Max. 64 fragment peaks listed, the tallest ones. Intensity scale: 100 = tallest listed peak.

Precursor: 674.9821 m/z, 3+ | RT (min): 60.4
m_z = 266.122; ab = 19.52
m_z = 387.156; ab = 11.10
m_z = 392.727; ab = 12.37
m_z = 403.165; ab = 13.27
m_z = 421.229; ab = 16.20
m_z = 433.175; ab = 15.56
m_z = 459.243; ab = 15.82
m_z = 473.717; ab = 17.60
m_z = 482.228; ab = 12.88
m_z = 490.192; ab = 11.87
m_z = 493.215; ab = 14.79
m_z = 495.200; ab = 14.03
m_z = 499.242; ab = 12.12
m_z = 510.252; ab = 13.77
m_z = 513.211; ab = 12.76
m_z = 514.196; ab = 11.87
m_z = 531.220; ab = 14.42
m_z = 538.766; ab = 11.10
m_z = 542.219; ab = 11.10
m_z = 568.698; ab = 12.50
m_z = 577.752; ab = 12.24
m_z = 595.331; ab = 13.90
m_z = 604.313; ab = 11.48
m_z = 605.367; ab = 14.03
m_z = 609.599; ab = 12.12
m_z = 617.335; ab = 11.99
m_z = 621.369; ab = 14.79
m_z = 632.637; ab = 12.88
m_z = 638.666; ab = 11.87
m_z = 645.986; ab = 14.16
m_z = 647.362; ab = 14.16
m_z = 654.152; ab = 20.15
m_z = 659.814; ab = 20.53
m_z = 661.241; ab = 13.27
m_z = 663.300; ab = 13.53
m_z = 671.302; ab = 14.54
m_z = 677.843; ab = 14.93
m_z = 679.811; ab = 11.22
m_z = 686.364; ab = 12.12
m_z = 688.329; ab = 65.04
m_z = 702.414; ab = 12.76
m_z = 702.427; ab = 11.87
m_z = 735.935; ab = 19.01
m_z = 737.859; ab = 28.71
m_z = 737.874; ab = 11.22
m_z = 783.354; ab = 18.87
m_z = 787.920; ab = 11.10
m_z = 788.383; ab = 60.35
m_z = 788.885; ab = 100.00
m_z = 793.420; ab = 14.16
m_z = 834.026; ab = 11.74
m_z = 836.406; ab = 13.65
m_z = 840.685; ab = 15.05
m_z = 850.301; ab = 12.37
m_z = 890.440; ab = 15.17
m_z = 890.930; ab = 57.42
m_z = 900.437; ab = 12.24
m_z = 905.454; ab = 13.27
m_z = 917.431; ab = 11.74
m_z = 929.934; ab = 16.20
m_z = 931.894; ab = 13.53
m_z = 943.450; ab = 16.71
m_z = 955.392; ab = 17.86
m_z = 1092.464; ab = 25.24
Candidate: ENGFTVGLIHGDMAQYDR
ID confidence: 0.90
Not ruled out: none found
PTMs: none
Molecular formula: C87H131N25O29S
Calculated mass: 2021.9265 Da
Neutral mass: 2021.924 Da
Stretches of unproven order: E1-N2, G3-F4, G11-D12, M13-R18
Identified fragments: {"y6": 783.354, "y8": 955.392, "y9": 1092.464, "y11(2+)": 659.814, "y12(2+)": 688.329, "y13(2+)": 737.859, "y14(2+)": 788.383, "y16(2+)": 890.440, "y12-NH3(2+)": 679.811, "b5-H2O": 531.220, "y14(2+) iso1": 788.885}

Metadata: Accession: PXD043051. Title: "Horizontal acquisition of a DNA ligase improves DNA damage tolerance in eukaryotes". Sample from Adineta vaga. Protease for the digest: trypsin. Acquisition instrument: timsTOF Pro.